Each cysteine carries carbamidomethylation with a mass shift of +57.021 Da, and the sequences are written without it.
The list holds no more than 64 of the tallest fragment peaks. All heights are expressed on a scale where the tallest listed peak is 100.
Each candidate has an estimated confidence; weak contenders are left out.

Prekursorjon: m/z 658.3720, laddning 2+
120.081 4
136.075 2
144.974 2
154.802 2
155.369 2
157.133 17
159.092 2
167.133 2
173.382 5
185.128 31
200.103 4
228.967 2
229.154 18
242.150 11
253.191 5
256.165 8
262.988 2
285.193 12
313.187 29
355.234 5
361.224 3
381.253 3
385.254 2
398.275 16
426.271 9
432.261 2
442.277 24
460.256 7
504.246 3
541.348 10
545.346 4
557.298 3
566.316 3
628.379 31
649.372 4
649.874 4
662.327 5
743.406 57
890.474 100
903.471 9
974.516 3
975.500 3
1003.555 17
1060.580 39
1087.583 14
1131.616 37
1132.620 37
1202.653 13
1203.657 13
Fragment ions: 120.08 -> immonium F | 157.13 -> a2 | 185.13 -> b2 | 200.10 -> int(AAG) | 229.15 -> y2 | 242.15 -> int(AGL) | 256.17 -> b3 | 285.19 -> a4 | 313.19 -> b4 | 385.25 -> y3 | 398.28 -> a5 | 426.27 -> b5 | 442.28 -> y4 | 541.35 -> y5 | 566.32 -> y11(2+) | 628.38 -> y6 | 649.37 -> precursor-H2O(2+) | 649.87 -> precursor-H2O(2+) 13C | 743.41 -> y7 | 890.47 -> y8 | 1003.56 -> y9 | 1060.58 -> y10 | 1087.58 -> b11 | 1131.62 -> y11 | 1132.62 -> y11 13C | 1202.65 -> y12 | 1203.66 -> y12 13C
Putative peptide: IAAGLFDSVGRPL [0.99]
Formula: C60H98N16O17 | Theoretical neutral mass: 1314.7296 Da | Error: -0.1 ppm | Intensity explained: 88% | Bond coverage: 11 of 12 | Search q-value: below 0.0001 | Protein: SPBc2 prophage-derived glycosyltransferase SunS (sunS1, A0A0D8FWE2) | Position in protein: 196-208 | Organism: Ferrimicrobium acidiphilum | Precursor neutral mass: 1314.729 Da | Order not fixed by the main ion series: P12-L13

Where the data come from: The material is from Ferrimicrobium acidiphilum DSM 19497. Experimental condition: strain: DSM 19497; material: cells. Protease: trypsin. How were the spectra acquired? On Orbitrap Fusion, using HCD.